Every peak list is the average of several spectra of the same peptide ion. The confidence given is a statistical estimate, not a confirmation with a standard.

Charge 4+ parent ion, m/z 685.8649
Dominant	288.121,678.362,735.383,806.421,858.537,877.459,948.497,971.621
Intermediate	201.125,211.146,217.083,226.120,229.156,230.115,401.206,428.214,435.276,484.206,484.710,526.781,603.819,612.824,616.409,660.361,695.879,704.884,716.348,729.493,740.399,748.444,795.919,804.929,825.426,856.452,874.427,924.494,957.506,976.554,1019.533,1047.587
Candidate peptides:
* ALTGRGPGDVGAATLAAELAAAAGGADFIR | 90%
Chemical formula: C118H194N36O39 | Share of listed intensity explained: 53% | Residues the ladder does not order: A1-D9, G11-A12, A13-T14, L15-A16, G25-D27, F28-R30
Ions assigned: 435.276 = y3 | 526.781 = b12^2 | 603.819 = b14-H2O^2 | 612.824 = b14^2 | 678.362 = y6 | 695.879 = b16-H2O^2 | 704.884 = b16^2 | 735.383 = y7 | 740.399 = b17^2 | 795.919 = b18-H2O^2 | 804.929 = b18^2 | 806.421 = y8 | 825.426 = b9 | 877.459 = y9 | 924.494 = b10 | 948.497 = y10 | 1019.533 = y11

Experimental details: The analysed material came from Escherichia coli. The experiment used HCD for fragmentation.